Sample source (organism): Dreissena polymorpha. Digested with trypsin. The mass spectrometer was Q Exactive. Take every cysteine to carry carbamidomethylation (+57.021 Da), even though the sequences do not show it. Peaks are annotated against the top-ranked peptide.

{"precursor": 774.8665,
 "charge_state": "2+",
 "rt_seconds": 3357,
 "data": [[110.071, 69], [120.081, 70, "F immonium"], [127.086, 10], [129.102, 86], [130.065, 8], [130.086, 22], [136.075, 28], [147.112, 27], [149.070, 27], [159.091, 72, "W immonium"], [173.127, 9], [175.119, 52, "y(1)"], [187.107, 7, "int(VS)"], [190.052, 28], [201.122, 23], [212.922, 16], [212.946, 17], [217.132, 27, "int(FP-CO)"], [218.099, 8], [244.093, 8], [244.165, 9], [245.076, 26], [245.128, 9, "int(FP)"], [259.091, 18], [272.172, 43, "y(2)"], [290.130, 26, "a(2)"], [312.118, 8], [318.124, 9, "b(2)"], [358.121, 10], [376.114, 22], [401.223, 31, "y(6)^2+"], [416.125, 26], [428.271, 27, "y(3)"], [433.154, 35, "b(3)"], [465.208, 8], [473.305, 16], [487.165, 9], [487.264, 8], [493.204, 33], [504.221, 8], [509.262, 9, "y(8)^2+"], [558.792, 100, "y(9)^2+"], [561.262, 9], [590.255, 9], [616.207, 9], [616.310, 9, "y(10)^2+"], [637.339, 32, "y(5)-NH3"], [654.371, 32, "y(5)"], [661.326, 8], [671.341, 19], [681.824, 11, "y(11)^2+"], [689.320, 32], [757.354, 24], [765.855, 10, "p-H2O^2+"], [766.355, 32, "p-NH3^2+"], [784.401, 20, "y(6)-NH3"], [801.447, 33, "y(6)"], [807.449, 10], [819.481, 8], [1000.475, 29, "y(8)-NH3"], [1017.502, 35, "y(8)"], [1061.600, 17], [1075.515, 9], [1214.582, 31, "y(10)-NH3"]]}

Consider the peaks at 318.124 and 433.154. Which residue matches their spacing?
The match is aspartate (D): gap 115.030, residue mass 115.027.

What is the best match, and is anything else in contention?
WMDVSEFPERPR [very strong, 99%]

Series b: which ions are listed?
b2 and b3.